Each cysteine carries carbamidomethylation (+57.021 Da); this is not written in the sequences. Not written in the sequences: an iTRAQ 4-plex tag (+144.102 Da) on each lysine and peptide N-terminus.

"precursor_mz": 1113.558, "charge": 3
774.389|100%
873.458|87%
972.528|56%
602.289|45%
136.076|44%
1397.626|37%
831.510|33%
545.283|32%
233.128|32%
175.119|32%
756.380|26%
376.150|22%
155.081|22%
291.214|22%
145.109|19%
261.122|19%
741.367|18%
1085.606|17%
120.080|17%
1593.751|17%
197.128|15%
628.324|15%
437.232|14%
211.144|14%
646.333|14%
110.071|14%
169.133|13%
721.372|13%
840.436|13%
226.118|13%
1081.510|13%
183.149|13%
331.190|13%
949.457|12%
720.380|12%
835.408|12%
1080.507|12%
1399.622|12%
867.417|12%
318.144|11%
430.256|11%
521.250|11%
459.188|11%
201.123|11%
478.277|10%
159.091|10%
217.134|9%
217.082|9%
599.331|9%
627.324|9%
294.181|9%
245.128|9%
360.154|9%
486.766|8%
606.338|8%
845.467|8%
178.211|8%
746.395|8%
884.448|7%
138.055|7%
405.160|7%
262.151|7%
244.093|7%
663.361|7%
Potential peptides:
1. WVDTQVVLALPYDTPVPGYMNNTVNTMR (prob. 0.99)
Modifications: only the fixed ones
Cleavages seen: 15 of 27
Protein: Glycogen phosphorylase, liver form (Pygl, Q9ET01)
Taxon: Mus musculus
Matched peaks:
774.389|100% (b5+)
873.458|87% (b6+)
972.528|56% (b7+)
602.289|45% (n/a)
136.076|44% (immonium Y)
1397.626|37% (y12+)
831.510|33% (n/a)
545.283|32% (b3+)
233.128|32% (internal PY-CO)
175.119|32% (y1+)
756.380|26% (b5-H2O+)
376.150|22% (internal PYD)
155.081|22% (internal PG)
291.214|22% (n/a)
145.109|19% (whole tag)
261.122|19% (internal PY)
741.367|18% (n/a)
1085.606|17% (b8+)
120.080|17% (n/a)
1593.751|17% (y14+)
197.128|15% (internal PV)
628.324|15% (b4-H2O+)
437.232|14% (n/a)
211.144|14% (internal LP)
646.333|14% (b4+)
110.071|14% (n/a)
169.133|13% (internal PV-CO)
721.372|13% (y6+)
840.436|13% (n/a)
226.118|13% (n/a)
1081.510|13% (n/a)
183.149|13% (internal LP-CO)
331.190|13% (b1+)
949.457|12% (y8+)
720.380|12% (n/a)
835.408|12% (y7+)
1080.507|12% (n/a)
1399.622|12% (n/a)
867.417|12% (n/a)
318.144|11% (internal PGY)
430.256|11% (b2+)
521.250|11% (y4+)
459.188|11% (n/a)
201.123|11% (internal TV)
478.277|10% (n/a)
159.091|10% (immonium W)
217.134|9% (n/a)
217.082|9% (internal DT)
599.331|9% (n/a)
627.324|9% (n/a)
294.181|9% (internal PVP)
245.128|9% (n/a)
360.154|9% (n/a)
486.766|8% (n/a)
606.338|8% (n/a)
845.467|8% (a6+)
178.211|8% (n/a)
746.395|8% (a5+)
884.448|7% (n/a)
138.055|7% (n/a)
405.160|7% (n/a)
262.151|7% (n/a)
244.093|7% (n/a)
663.361|7% (n/a)

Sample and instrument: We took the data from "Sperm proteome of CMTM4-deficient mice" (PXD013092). Sample source (organism): Mus musculus. Recorded for this sample: material: sperm; itraq mix: Cmtm4 knockout and wild type. The proteins underwent trypsin digestion. Data were collected on Q Exactive.